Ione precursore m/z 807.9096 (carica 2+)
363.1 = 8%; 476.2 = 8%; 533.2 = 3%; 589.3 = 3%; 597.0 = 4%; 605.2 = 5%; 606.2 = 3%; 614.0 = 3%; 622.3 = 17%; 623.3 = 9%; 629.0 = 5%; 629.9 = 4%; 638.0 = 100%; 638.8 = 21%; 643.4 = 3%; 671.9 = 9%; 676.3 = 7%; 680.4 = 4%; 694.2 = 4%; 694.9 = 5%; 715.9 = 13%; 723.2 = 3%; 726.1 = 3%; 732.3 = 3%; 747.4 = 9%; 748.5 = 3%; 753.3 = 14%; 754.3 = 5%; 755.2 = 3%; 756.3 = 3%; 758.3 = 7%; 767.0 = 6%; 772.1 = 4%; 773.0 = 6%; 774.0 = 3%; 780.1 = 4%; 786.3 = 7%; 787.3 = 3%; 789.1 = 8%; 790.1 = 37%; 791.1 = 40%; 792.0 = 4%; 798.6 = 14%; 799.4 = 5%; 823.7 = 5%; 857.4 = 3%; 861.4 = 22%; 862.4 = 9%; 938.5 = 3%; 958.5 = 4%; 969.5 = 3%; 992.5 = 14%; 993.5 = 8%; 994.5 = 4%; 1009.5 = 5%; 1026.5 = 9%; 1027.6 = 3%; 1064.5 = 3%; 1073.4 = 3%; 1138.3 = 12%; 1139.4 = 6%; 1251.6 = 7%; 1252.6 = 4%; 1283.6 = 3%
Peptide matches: {"LAFGSLGDSFSATSVR": "highly likely"}
Modified residues: none; Theoretical neutral mass: 1613.8049 Da; Precursor mass error: -0.2 ppm; Share of listed intensity explained: 12%; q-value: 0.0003
Assignments: parent-H2O^2+ = 798.6, y14^2+ = 715.9, y10 = 1026.5, b5 = 476.2, y10-NH3 = 1009.5, y9 = 969.5, y10 13C = 1027.6, y5 = 533.2, b11-H2O = 1064.5, y13 = 1283.6, b6 = 589.3

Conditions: enzyme=trypsin. Fragmentation: CID. Fragment m/z values are accurate only to about 0.5.